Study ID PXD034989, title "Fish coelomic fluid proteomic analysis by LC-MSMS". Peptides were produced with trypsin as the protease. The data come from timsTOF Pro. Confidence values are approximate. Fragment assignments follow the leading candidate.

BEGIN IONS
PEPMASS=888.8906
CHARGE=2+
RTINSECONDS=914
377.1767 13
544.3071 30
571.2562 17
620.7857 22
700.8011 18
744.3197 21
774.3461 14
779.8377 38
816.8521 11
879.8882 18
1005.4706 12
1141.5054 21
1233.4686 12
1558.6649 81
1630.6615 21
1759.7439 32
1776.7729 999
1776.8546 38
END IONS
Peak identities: 1776.7729 [precursor] | 1558.6649 [y14] | 779.8377 [y14(2+)] | 544.3071 [y5] | 620.7857 [y11(2+)] | 744.3197 [y13(2+)] | 1141.5054 [y10] | 1630.6615 [b15] | 879.8882 [precursor-H2O(2+)] | 700.8011 [y12(2+)] | 571.2562 [y10(2+)] | 377.1767 [b4] | 1233.4686 [b11]
Peptide: FAASC[+57.0215]VHDGQC[+57.0215]PATQK [probable, 90%]
Molecular formula: C73H113N23O25S2; Precursor mass error: -3.0 ppm; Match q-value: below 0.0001; Measured neutral mass: 1775.767 Da; Order not fixed by the main ion series: F1-A2, H7-C11, P12-Q15